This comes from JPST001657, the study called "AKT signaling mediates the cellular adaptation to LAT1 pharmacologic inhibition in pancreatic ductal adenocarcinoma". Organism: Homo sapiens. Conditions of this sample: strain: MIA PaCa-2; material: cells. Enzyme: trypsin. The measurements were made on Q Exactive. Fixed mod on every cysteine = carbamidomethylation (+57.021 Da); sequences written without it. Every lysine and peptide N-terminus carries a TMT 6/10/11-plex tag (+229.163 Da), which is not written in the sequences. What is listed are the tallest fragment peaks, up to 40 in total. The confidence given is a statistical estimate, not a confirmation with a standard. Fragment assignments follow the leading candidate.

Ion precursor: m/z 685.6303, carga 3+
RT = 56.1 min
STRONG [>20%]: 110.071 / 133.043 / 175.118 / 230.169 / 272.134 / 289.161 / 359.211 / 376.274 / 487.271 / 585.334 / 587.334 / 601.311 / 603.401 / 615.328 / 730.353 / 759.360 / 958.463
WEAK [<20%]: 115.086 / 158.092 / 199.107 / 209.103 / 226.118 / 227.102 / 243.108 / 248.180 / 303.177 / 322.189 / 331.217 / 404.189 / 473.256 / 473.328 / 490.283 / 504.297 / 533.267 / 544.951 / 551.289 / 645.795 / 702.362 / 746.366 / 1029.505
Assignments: 175.118: y1+ | 303.177: y2+ | 533.267: y4+ | 759.360: y6+ | 359.211: b1+ | 487.271: b2+ | 615.328: b3+ | 746.366: b4+ | 158.092: y1-NH3+ | 331.217: a1+ | 587.334: a3+ | 133.043: immonium C(cam) | 230.169: cleaved tag
Sequence: EQQMCETCPETEQR, confident, 99%
PTMs: only the fixed ones; Chemical formula: C77[13C]4H132N23[15N]O32S3; Calculated mass: 2053.8706 Da; Precursor error: -0.8 ppm; Bond coverage: 8 of 13; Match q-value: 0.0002; Protein: Putative pre-mRNA-splicing factor ATP-dependent RNA helicase DHX32 (DHX32, Q7L7V1); Protein positions: 726-739; Order taken from the database: C5-C8, P9-E10, T11-E12